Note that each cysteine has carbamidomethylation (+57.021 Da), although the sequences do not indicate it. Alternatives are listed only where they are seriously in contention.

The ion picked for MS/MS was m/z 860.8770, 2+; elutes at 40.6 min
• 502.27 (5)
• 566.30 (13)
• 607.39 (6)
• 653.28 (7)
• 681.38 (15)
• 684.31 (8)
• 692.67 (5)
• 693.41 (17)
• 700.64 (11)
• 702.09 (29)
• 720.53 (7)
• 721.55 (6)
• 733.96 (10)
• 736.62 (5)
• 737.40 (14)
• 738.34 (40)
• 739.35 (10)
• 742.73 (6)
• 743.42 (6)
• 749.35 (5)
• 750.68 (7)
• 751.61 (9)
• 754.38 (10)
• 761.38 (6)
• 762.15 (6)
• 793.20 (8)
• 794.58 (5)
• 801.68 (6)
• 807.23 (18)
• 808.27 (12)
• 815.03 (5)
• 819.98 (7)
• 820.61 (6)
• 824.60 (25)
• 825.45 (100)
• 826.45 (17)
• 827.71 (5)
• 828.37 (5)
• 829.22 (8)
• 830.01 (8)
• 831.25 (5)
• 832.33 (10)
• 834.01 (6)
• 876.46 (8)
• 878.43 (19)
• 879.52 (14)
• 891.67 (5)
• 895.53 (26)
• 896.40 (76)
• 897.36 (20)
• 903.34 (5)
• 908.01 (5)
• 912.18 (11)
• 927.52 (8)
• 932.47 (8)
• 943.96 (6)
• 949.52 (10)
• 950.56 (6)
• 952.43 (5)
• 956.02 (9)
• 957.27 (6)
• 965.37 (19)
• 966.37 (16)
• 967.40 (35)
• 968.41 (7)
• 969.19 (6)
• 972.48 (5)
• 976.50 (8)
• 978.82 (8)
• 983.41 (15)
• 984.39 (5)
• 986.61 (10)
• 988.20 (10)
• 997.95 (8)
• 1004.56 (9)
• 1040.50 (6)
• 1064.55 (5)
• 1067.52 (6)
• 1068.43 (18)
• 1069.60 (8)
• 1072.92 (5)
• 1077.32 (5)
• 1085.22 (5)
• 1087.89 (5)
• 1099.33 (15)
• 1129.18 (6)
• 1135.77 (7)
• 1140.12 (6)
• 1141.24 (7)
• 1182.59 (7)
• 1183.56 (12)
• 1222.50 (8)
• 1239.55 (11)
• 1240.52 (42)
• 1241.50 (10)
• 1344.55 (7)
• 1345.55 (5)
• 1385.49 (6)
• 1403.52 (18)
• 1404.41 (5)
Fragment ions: y_5 (566.30) | y_6 +N(deam) (681.38) | y_7 +G (738.34) | y_8 +S (825.45) | y_9 +A (896.40) | y_10 +A (967.40) | y_11 +T (1068.43) | y_12 +D (1183.56) | y_13 +G (1240.52) | y_14 +Y (1403.52) | b_6 (653.28) | b_7 +T (754.38) | b_10 +AAS (983.41) | b_11 +G (1040.50) | y_10-H2O (949.52) | y_13-H2O (1222.50) | y_14-H2O (1385.49) | b_10-H2O (965.37) | b_9-H2O or y_9-H2O (878.43) | y_7 13C (739.35) | y_8 13C (826.45) | y_9 13C (897.36) | y_10-H2O 13C (950.56) | y_10 13C (968.41) | b_10 13C (984.39) | y_11 13C (1069.60) | y_13 13C (1241.50) | y_14 13C (1404.41)
Rank 1: FAVYGDTAASGN(deam)NM(ox)TGK (more likely than not) or FAVYGDTAASGNN(deam)M(ox)TGK (less likely)
Species: Gallus gallus

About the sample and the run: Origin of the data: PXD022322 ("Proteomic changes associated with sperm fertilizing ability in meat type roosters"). Species sampled: Gallus gallus. Recorded for this sample: material: spermatozoa. Digestion of the proteins employed trypsin. MS instrument: LTQ Orbitrap Velos. Expect fragment mass errors of up to 0.5 m/z.